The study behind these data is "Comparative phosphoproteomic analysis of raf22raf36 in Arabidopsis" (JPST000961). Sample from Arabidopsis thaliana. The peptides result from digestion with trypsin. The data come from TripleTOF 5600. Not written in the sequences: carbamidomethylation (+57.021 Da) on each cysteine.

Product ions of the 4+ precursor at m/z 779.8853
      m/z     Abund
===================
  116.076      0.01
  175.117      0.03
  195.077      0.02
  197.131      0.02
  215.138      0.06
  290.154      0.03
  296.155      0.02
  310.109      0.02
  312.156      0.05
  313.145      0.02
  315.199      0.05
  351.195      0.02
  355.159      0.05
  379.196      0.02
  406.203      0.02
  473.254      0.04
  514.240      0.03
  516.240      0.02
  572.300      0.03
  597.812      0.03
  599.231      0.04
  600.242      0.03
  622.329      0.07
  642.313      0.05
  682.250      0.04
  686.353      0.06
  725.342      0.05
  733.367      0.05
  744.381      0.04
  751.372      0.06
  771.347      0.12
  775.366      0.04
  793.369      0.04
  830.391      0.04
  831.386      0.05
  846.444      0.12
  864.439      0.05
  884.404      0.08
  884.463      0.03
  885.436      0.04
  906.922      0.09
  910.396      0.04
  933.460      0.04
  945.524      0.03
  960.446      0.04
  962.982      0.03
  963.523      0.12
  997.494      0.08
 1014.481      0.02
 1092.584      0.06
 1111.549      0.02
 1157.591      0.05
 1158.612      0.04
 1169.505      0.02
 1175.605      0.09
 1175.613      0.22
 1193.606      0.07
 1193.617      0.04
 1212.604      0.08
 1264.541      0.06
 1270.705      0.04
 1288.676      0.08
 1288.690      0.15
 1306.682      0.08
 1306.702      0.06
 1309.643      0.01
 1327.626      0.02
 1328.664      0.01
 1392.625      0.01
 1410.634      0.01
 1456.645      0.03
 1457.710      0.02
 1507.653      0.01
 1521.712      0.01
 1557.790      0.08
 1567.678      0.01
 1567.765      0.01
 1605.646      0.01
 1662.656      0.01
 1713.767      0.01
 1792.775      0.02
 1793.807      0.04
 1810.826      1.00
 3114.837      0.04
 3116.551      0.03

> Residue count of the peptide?
Length: 27 residues.

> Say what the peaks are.
175.12 y1, 215.14 a2, 290.15 y2, 296.16 b3-H2O, 312.16 b6++, 313.15 y5-NH3++, 355.16 internal PEQ, 473.25 b9-H2O++, 514.24 y4, 597.81 y10-H2O++, 599.23 internal PEQED, 600.24 internal PEQED iso1, 642.31 y5, 733.37 b7-H2O, 751.37 b7, 771.35 y6, 775.37 parent-H2O++++, 846.44 b8-H2O, 864.44 b8, 884.40 y7, 945.52 b9-H2O, 963.52 b9, 997.49 y8, 1092.58 b10, 1111.55 y9, 1175.61 b11-H2O, 1193.62 b11, 1212.60 y10, 1288.69 b12-H2O, 1306.70 b12, 1309.64 y11-H2O, 1327.63 y11, 1456.65 y12, 1567.68 y13-NH3, 1713.77 y14, 1792.78 y15-H2O, 1793.81 y15-NH3, 1810.83 y15, 3116.55 parent

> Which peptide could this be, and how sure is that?
EIATAHQLVETIPEQEDTNILEQSHDR
Match confidence: 99%

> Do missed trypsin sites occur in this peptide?
Zero missed sites.

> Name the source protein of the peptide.
Kinesin-like protein KIN-14A (KIN14A, Q9LX99), residues 1122 to 1148 (other genes whose proteins hold it: 3).

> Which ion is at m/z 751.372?
m/z 751.372: b7, the first 7 residues (EIATAHQ), charge 1+.

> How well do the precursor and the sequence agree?
From the calculated m/z, 779.8837, an error of +2.0 ppm follows.